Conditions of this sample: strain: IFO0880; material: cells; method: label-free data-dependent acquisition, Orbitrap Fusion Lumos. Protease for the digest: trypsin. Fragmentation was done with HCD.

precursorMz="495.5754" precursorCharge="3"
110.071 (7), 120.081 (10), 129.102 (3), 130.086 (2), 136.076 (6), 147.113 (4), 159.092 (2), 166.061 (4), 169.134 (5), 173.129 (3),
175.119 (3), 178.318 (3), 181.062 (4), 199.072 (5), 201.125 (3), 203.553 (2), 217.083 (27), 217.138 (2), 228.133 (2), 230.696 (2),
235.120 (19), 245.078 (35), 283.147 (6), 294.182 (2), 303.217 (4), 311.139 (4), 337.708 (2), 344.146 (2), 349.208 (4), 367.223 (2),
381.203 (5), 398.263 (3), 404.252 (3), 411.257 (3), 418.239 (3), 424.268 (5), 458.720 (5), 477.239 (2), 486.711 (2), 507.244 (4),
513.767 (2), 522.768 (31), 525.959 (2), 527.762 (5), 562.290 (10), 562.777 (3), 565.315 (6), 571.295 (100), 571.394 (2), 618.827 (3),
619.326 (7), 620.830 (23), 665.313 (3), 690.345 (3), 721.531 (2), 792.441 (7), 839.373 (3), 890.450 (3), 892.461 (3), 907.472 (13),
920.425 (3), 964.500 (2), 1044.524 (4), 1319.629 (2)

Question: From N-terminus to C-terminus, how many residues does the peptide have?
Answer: A total of 12 residues.

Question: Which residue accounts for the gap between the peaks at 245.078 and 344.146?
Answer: The gap equals 99.068 and corresponds to valine (V), which has a residue mass of 99.068.

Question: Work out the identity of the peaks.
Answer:
110.071 → H immonium
120.081 → F immonium
129.102 → y(1)-H2O
130.086 → y(1)-NH3
147.113 → y(1)
217.083 → a(2)
235.120 → int(PH)
245.078 → b(2)
303.217 → y(2)
344.146 → b(3)
418.239 → y(3)
513.767 → y(8)-H2O^2+
522.768 → y(8)^2+
562.290 → y(9)-H2O^2+
562.777 → y(9)-NH3^2+
565.315 → y(4)
571.295 → y(9)^2+
620.830 → y(10)^2+
792.441 → y(6)
890.450 → y(7)-NH3
907.472 → y(7)
920.425 → b(8)
1044.524 → y(8)

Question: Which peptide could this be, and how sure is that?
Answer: DEVPHDNLFDRK [99%]

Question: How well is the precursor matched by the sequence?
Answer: The error is -0.8 ppm, given a calculated m/z of 495.5758.